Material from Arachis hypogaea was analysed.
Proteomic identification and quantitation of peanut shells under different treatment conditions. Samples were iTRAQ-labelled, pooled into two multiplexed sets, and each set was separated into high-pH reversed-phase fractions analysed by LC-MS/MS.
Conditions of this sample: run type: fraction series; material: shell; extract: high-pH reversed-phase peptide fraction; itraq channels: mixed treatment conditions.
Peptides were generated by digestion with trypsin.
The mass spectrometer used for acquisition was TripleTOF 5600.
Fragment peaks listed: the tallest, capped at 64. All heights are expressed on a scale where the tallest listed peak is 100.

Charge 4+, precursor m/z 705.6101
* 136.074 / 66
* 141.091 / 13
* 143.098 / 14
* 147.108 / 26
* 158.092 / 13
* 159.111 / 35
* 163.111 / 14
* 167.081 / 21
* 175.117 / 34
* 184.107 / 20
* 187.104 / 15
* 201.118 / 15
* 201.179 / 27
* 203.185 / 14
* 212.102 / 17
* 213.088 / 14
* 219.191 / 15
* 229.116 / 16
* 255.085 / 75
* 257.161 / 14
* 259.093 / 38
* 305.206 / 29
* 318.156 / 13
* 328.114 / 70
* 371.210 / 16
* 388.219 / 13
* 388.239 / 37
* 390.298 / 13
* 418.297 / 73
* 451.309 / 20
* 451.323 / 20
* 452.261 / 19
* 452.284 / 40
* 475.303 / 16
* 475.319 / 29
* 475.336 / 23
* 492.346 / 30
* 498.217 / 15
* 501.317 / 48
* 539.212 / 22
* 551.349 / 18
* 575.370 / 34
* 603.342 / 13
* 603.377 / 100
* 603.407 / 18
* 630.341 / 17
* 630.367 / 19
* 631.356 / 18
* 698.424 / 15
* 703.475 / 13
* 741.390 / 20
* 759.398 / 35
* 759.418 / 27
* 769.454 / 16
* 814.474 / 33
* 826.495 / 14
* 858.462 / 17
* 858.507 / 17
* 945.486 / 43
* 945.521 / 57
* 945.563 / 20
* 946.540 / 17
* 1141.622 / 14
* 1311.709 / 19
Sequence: [iTRAQ8plex]-LGQPNPDDLGYVDSVSVEEIGGVR [90%]
Error: -6.3 ppm
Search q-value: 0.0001
Organism: Arachis hypogaea
Peak annotations:
136.07 → immonium Y
158.09 → y1-NH3+
175.12 → y1+
257.16 → y2-NH3+
328.11 → int(PDD)
371.21 → y4-NH3+
390.30 → a1+
418.30 → b1+
475.32 → b2+
498.22 → int(PDDLG)
501.32 → y5+
539.21 → int(PNPDD)
603.38 → b3+
630.37 → y6+
741.39 → y7-H2O+
759.40 → y7+
814.47 → b5+
858.46 → y8+
945.49 → y9+
1311.71 → b10+